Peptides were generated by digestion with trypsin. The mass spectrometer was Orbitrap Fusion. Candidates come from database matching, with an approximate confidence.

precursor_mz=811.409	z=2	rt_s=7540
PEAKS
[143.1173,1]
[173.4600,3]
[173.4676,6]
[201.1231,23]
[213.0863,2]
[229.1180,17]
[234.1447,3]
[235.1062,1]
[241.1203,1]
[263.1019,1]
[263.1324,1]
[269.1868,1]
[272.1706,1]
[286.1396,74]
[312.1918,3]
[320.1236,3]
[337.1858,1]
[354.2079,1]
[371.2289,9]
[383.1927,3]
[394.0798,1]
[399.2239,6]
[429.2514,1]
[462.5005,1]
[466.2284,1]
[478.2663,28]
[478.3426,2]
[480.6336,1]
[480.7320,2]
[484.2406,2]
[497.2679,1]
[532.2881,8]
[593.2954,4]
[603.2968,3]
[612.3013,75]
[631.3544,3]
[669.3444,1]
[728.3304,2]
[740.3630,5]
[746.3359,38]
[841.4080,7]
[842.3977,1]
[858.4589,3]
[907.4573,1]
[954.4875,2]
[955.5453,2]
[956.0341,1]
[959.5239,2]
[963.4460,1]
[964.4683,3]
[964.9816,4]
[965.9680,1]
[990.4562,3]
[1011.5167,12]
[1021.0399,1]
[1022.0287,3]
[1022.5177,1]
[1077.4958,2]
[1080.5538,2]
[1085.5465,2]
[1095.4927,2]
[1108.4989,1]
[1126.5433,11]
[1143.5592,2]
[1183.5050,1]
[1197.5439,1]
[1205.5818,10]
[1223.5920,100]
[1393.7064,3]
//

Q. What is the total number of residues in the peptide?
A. Residue count: 15.

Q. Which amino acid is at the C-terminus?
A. Lysine (K)

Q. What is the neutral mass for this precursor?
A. 1620.803 Da, which is the difference m/z − 1.00728 multiplied by 2.

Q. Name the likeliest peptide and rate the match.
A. DIGLPN(deam)GLTFDPFSK - confident, 99%

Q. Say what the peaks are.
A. 201.1231 a2 | 213.0863 PN(deam) internal | 229.1180 b2 | 234.1447 y2 | 235.1062 FS internal | 263.1019 FD internal | 286.1396 b3 | 371.2289 a4 | 383.1927 GLPN(deam) internal | 399.2239 b4 | 478.2663 y4 | 484.2406 PN(deam)GLT internal | 593.2954 y5 | 603.2968 y11-18^2 | 612.3013 y11^2 | 740.3630 y6 | 841.4080 y7 | 954.4875 y8 | 1011.5167 y9 | 1126.5433 y10 | 1205.5818 y11-18 | 1223.5920 y11 | 1393.7064 y13

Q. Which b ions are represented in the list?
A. b2, b3 and b4.

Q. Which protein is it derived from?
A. Nidogen-2 (NID2, A0A8D1KR58), residues 1288 to 1302 (shared; other genes: 3).